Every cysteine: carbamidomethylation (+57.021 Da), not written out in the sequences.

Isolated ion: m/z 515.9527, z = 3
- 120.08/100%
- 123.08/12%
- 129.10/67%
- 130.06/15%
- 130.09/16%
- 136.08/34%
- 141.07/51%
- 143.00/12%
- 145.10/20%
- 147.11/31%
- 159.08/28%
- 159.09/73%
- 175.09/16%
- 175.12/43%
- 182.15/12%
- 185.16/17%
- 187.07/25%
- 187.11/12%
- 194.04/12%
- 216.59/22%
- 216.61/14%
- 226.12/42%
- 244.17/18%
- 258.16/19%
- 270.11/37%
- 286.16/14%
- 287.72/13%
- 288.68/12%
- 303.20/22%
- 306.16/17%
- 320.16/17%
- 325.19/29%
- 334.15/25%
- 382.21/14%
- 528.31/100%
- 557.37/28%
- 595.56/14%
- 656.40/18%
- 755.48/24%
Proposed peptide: ADTAFWVVKPQVGK [0.90]
Modifications: none
Formula: C73H112N18O19
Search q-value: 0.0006
From protein: Paraquat-inducible protein B (pqiB, B4EVC9)
Protein positions: 104-117
Marked peaks: Imm-F (120.08); y5 (528.31); Imm-W (159.09); y1-H2O (129.10); int PQ (226.12); b3-H2O (270.11); y1 (147.11); int PQV (325.19); a2 (159.08); b2 (187.07); int FW (334.15); y7 (755.48); y3 (303.20); int WV-CO (258.16); y6 (656.40); int FW-CO (306.16); int TAF (320.16); y1-NH3 (130.09); int WV (286.16); int PQVG (382.21); y2-NH3 (187.11)

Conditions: Species in the dataset: Candida albicans and Proteus mirabilis HI4320. Protease used: trypsin. The instrument in this experiment was Q Exactive HF.